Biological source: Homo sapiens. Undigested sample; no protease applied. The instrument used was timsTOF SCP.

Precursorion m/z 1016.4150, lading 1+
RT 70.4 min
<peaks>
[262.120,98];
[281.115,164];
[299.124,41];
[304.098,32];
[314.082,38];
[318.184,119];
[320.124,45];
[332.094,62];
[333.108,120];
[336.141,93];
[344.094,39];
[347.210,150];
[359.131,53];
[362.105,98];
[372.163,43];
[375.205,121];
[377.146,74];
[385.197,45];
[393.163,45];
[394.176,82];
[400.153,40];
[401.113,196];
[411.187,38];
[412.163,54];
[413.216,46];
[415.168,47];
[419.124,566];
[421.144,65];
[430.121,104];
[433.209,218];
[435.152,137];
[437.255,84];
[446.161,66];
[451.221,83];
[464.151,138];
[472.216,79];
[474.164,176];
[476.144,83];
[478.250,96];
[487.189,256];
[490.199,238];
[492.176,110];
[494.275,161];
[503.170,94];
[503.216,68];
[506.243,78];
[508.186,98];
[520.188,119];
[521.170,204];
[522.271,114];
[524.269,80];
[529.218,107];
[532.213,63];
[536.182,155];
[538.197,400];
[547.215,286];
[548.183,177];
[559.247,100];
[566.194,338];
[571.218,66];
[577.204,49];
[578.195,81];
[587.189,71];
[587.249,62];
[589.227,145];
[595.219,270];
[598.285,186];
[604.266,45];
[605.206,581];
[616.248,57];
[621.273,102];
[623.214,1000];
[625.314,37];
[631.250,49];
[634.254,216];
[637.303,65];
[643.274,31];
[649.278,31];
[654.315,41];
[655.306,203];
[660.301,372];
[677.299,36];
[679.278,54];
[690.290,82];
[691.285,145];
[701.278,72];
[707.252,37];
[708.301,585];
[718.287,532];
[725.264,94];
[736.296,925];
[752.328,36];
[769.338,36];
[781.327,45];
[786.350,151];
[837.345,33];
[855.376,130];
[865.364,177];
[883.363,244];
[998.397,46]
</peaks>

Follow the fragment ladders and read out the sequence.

The 1+ precursor ion, m/z 1016.4150, has neutral mass 1015.408 Da.

y-ion ladder, read starting at the C-terminus, from H2O plus a proton (19.018):
y2 281.115: +262.097 = a gap that fits D + F, or M + M (order open)
y4 451.221: +170.106 = a gap that fits A + V, or G + L/I (order open)
y5 598.285: +147.064 = F
y6 655.306: +57.021 = G
y7 786.350: +131.044 = M
Last y ion to MH+: 230.06 = possibly D + D

Here is the b series, read from the N-terminus and starting from a proton (1.007):
b ion 362.105: +361.098 = a gap (residues unknown)
b ion 419.124: +57.019 = G
b ion 566.194: +147.070 = F
b ion 623.214: +57.020 = G
b ion 736.296: +113.082 = L/I
b ion 883.363: +147.067 = F
From the last b ion up to MH+ less water: 115.04 = D

These steps get as far as <230.06>MGFGLFD, leaving the gaps open. L = Leu or Ile.

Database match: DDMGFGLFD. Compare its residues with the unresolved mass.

230.06 Da is DD, whose residues add up to 230.054.
Peptide mass: 1015.396 Da (calculated).

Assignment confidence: 0.99
Annotated peaks:
623.214	b6
736.296	b7
708.301	a7
605.206	b6-H2O
419.124	b4
718.287	b7-H2O
538.197	a5
566.194	b5
595.219	a6
883.363	b8
433.209	y4-H2O
655.306	y6
401.113	b4-H2O
598.285	y5
865.364	b8-H2O
548.183	b5-H2O
281.115	y2
786.350	y7
855.376	a8
375.205	int(GFGL)
318.184	int(FGL)
362.105	b3
262.120	int(GFG)
336.141	int(MGF)
451.221	y4
637.303	y6-H2O
998.397	precursor-H2O
393.163	int(MGFG)
304.098	int(DMG)